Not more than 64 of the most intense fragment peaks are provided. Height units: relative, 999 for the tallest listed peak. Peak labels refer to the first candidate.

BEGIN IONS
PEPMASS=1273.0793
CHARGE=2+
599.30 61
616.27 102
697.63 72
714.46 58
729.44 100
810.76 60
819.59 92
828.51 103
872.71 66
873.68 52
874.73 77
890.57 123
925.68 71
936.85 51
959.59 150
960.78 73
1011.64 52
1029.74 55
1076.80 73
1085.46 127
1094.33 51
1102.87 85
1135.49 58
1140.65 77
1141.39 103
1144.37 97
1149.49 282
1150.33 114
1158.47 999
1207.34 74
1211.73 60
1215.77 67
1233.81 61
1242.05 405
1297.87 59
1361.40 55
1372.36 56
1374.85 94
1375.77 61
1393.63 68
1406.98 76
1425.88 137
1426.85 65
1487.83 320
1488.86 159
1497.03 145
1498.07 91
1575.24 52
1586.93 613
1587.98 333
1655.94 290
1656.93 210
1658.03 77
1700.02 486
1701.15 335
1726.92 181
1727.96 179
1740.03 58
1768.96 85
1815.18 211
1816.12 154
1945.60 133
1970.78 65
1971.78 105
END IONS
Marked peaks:
714.46: y6-NH3
819.59: b7
828.51: y14^2 or y7-H2O
890.57: b8
959.59: y8
960.78: y8 iso1
1029.74: b18^2
1094.33: b19^2
1158.47: b20^2
1211.73: b11
1374.85: b12
1375.77: b12 iso1
1487.83: b13
1488.86: b13 iso1
1586.93: b14
1587.98: b14 iso1
1655.94: y14
1656.93: y14 iso1
1700.02: b15
1701.15: b15 iso1
1726.92: y15
1727.96: y15 iso1
1815.18: b16
1816.12: b16 iso1
Best match: FGELEGWAPSHYLVLDENEQPD
Confidence: 99%
Modified residues: none; Molecular formula: C115H161N27O39; Theoretical neutral mass: 2544.1445 Da; Explained intensity: 59%; Cleavages seen: 11 of 21; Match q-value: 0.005; Source protein: SH3 and PX domain-containing protein 2A (SH3PXD2A, Q5TCZ1); Residues: 882-903; Measured neutral mass: 2544.144 Da; Stretches of unproven order: F1-W7, P9-H11, E17-N18, P21-D22

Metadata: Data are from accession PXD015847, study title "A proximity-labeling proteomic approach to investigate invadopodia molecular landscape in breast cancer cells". Organism(s): Homo sapiens. Conditions of this sample: strain: MDA-MB-231; material: cells; extract: avidin pulldown of biotinylated proteins. The digesting enzyme was trypsin. MS/MS acquired on LTQ Orbitrap Velos. Fragment masses are of low resolution, good to about 0.5 m/z.